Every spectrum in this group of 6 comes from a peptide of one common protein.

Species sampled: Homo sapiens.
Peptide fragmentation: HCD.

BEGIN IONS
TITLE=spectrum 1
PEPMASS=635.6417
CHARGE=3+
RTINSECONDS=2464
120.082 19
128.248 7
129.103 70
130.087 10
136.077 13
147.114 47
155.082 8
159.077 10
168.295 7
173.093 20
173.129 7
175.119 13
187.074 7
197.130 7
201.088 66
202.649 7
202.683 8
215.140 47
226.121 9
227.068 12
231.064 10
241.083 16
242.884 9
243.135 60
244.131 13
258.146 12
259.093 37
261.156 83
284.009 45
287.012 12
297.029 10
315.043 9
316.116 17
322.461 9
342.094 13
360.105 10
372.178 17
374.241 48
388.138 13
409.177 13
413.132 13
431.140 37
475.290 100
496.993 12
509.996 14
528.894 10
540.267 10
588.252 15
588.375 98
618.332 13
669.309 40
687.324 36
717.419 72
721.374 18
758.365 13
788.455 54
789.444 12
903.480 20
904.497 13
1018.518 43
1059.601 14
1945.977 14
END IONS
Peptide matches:
- LEEESVAEDDAELTLNK [0.99]
Explained peaks: y4 at 475.29 | y5 at 588.38 | y2 at 261.16 | y6 at 717.42 | y1-H2O at 129.10 | int AE at 201.09 | b2 at 243.14 | y7 at 788.46 | y3 at 374.24 | y1 at 147.11 | a2 at 215.14 | y9 at 1018.52 | b6-H2O at 669.31 | int EE at 259.09 | int AEDD at 431.14 | b6 at 687.32 | int AE-CO at 173.09 | y8 at 903.48 | int AED at 316.12 | b3 at 372.18 | int EE-H2O at 241.08 | b5 at 588.25 | int EEE at 388.14 | int EDD-H2O at 342.09 | y2-NH3 at 244.13 | b7 at 758.37 | int SVA at 258.15 | y1-NH3 at 130.09 | int EDD at 360.11 | int DA-CO at 159.08 | int DD at 231.06 | int DA at 187.07

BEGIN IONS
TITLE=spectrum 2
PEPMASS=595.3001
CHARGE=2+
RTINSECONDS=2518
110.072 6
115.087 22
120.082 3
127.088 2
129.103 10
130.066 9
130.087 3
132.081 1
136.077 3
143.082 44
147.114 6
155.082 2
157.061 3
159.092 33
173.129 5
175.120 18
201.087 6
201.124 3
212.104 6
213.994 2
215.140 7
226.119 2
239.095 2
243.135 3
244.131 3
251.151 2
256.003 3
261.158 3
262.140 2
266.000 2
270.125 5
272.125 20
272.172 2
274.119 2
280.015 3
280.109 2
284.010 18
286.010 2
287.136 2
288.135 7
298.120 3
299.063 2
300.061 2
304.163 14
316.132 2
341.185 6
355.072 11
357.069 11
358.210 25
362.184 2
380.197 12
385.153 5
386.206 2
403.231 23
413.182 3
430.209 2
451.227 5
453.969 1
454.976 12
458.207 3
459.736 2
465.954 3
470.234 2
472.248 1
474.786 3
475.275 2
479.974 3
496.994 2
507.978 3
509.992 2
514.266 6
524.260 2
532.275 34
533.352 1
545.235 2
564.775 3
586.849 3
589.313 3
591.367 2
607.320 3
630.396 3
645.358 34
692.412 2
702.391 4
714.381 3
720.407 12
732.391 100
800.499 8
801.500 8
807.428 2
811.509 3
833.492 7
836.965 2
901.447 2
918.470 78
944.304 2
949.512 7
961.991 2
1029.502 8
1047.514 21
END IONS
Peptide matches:
- AAEWSLEVER [0.99]
Explained peaks: y6 at 732.39 | y7 at 918.47 | b2 at 143.08 | y5 at 645.36 | y4 at 532.28 | immonium W at 159.09 | y3 at 403.23 | a2 at 115.09 | y8 at 1047.51 | b3 at 272.13 | y1 at 175.12 | y2 at 304.16 | y8-H2O at 1029.50 | int LE-CO at 215.14 | int EW-CO at 288.14 | int AE at 201.09 | y4-H2O at 514.27 | y7-NH3++ at 451.23 | int SL-CO at 173.13 | a3 at 244.13 | int EW-H2O at 298.12 | b4 at 458.21 | int SL at 201.12 | y6-H2O at 714.38 | int LE at 243.14 | int EW at 316.13 | int WS at 274.12 | b5 at 545.24 | y7-NH3 at 901.45 | a4 at 430.21 | y8++ at 524.26 | y2-NH3 at 287.14 | y3-NH3 at 386.21 | y7++ at 459.74

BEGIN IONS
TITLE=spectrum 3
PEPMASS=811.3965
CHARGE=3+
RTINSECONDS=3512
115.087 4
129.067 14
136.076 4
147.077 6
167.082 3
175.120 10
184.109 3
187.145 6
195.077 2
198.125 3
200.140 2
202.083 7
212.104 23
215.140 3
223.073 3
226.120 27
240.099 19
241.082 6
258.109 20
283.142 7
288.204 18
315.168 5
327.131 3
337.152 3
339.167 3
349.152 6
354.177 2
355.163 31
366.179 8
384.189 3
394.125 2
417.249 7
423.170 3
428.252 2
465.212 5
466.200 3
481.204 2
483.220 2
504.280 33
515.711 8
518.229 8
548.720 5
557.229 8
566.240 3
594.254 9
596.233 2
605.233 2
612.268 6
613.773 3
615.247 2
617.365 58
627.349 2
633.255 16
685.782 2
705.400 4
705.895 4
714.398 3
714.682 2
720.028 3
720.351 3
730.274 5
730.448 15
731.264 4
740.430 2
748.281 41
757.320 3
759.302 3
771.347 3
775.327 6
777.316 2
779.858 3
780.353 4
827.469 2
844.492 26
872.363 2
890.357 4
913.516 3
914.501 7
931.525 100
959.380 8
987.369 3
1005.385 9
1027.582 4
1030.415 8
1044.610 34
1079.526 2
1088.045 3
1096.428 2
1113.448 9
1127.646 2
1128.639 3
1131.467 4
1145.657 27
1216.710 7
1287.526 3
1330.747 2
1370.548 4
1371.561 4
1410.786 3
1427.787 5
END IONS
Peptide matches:
- EQPQEYDDPNATISNILSELR [0.99]
Explained peaks: y8 at 931.53 | y5 at 617.37 | int PQEYDD at 748.28 | y9 at 1044.61 | y4 at 504.28 | b3 at 355.16 | y10 at 1145.66 | int QP at 226.12 | y7 at 844.49 | int PN at 212.10 | b2 at 258.11 | b2-H2O at 240.10 | y2 at 288.20 | int PQEYD at 633.26 | y6 at 730.45 | y1 at 175.12 | b8 at 1005.39 | b5-H2O at 594.25 | int PQEY at 518.23 | y8-NH3 at 914.50 | int PNA at 283.14 | y3 at 417.25 | int SN at 202.08 | b2-NH3 at 241.08 | b6 at 775.33 | int TI-CO at 187.15 | b5 at 612.27 | y13 at 1427.79 | int ISN at 315.17 | b4-H2O at 465.21 | y13-H2O++ isotope at 705.90 | y9-NH3 at 1027.58 | b12-H2O isotope at 1371.56 | immonium Y at 136.08 | y13-H2O++ at 705.40 | b12-H2O at 1370.55 | b7 at 890.36 | b3-H2O at 337.15 | int QP-CO at 198.13 | int PNAT at 384.19 | y19++ at 1088.05 | int DPN at 327.13 | b4-NH3 at 466.20 | y10-NH3 at 1128.64 | y13++ at 714.40 | int TI at 215.14 | int PN-CO at 184.11 | y8-H2O at 913.52 | b8-H2O at 987.37 | b6-H2O at 757.32 | b11 at 1287.53 | int ISNI at 428.25 | int QPQ at 354.18 | y10-H2O at 1127.65 | y19-NH3++ at 1079.53 | b4 at 483.22 | y12 at 1330.75 | int YDD at 394.13 | y7-NH3 at 827.47

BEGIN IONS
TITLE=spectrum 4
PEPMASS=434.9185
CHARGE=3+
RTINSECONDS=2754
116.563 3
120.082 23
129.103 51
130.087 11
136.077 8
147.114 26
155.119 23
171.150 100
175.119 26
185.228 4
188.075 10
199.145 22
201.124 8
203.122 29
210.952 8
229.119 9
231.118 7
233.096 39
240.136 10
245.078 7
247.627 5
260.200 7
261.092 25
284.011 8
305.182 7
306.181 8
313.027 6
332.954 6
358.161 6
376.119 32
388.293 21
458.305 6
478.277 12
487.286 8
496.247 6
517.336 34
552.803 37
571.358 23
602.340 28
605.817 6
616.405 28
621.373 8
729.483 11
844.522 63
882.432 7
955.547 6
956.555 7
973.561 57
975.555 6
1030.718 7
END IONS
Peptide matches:
- VVMEDLVEKLK [0.99]
Explained peaks: a2 at 171.15 | y7 at 844.52 | y8 at 973.56 | y1-H2O at 129.10 | int ME-CO at 233.10 | y9++ at 552.80 | y4 at 517.34 | int MED at 376.12 | int VM-CO at 203.12 | y5 at 616.41 | y10++ at 602.34 | y1 at 147.11 | int ME at 261.09 | b2 at 199.15 | y3 at 388.29 | y8-H2O++ at 478.28 | y6 at 729.48 | y1-NH3 at 130.09 | int DL at 229.12 | int DL-CO at 201.12 | y8++ at 487.29 | y8-H2O isotope at 956.56 | y2 at 260.20 | int ED at 245.08 | int VM at 231.12 | y8-H2O at 955.55 | int EDL at 358.16

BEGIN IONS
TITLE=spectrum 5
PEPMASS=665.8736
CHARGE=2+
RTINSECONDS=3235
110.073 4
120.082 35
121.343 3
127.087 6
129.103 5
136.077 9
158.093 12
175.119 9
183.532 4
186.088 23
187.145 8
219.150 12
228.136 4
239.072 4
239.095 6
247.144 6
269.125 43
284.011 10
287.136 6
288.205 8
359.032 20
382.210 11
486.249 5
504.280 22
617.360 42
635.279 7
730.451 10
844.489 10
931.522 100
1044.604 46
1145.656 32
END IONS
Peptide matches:
- NATISNILSELR [0.99]
Explained peaks: y8 at 931.52 | y9 at 1044.60 | b3-H2O at 269.13 | y5 at 617.36 | y10 at 1145.66 | b2 at 186.09 | y4 at 504.28 | a2 at 158.09 | b4-H2O at 382.21 | y6 at 730.45 | y7 at 844.49 | y1 at 175.12 | y2 at 288.21 | b3 at 287.14 | int NI at 228.14

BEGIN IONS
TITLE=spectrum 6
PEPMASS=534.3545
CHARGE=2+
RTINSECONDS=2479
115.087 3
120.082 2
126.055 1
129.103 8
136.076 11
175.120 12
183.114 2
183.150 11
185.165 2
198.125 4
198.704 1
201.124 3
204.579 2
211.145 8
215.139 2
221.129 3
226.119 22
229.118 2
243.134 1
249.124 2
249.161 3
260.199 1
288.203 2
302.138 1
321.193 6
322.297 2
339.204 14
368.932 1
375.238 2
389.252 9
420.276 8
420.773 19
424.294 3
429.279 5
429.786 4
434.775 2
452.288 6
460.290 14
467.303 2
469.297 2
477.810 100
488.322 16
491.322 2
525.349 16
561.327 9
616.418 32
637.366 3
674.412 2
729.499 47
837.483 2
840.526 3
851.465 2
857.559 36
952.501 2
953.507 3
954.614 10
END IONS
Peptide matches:
- LPQLKVTIR [0.99]
Explained peaks: y8++ at 477.81 | y6 at 729.50 | y7 at 857.56 | y5 at 616.42 | int PQ at 226.12 | y7-NH3++ at 420.77 | parent-H2O++ at 525.35 | y4 at 488.32 | b3 at 339.20 | y1 at 175.12 | a2 at 183.15 | y8 at 954.61 | y3 at 389.25 | y7-H2O++ at 420.28 | b2 at 211.15 | b4 at 452.29 | b3-H2O at 321.19 | y7++ at 429.28 | int PQ-CO at 198.13 | a4 at 424.29 | y7-NH3 at 840.53 | int VT at 201.12 | int TI at 215.14 | y2 at 288.20 | y8-NH3++ at 469.30 | int VT-H2O at 183.11

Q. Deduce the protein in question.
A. Intraflagellar transport protein 57 homolog (IFT57, Q9NWB7).

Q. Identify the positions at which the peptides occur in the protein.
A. VVMEDLVEKLK (42-52), EQPQEYDDPNATISNILSELR (103-123), NATISNILSELR (112-123), LEEESVAEDDAELTLNK (173-189), AAEWSLEVER (236-245), LPQLKVTIR (247-255).

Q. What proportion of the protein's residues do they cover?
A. Residues covered: 68; residues in the protein: 429; coverage: 16%.